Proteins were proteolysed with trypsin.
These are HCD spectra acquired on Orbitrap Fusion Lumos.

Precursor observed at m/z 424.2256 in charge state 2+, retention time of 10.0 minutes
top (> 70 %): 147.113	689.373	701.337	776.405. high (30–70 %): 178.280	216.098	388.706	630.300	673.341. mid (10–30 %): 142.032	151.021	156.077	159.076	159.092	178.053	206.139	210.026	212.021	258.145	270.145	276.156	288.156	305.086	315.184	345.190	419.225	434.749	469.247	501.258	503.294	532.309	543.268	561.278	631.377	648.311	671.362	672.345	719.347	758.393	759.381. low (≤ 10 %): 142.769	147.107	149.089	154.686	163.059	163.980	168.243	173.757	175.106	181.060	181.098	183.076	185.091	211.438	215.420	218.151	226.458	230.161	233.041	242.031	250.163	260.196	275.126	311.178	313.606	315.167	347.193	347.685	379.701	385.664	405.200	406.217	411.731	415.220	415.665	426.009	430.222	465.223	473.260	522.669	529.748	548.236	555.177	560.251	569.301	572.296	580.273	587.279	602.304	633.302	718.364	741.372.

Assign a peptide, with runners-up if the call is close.
ASWRAEK - almost certain

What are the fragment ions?
m/z 147.113: y1
m/z 159.076: b2
m/z 159.092: immonium W
m/z 258.145: y2-H2O
m/z 276.156: y2
m/z 345.190: y5^2
m/z 347.193: y3
m/z 379.701: y6-H2O^2
m/z 388.706: y6^2
m/z 415.220: p-H2O^2
m/z 430.222: SWR internal
m/z 473.260: a4
m/z 501.258: b4
m/z 503.294: y4
m/z 543.268: WRAE internal
m/z 572.296: b5
m/z 671.362: y5-H2O
m/z 672.345: y5-NH3
m/z 673.341: a6
m/z 689.373: y5
m/z 701.337: b6
m/z 758.393: y6-H2O
m/z 759.381: y6-NH3
m/z 776.405: y6
Probable second peptide in the scan: SQVISNAK [z=2] - b2 216.098, y2 218.151, b3 315.167, y4 419.225, y5 532.309, y6 631.377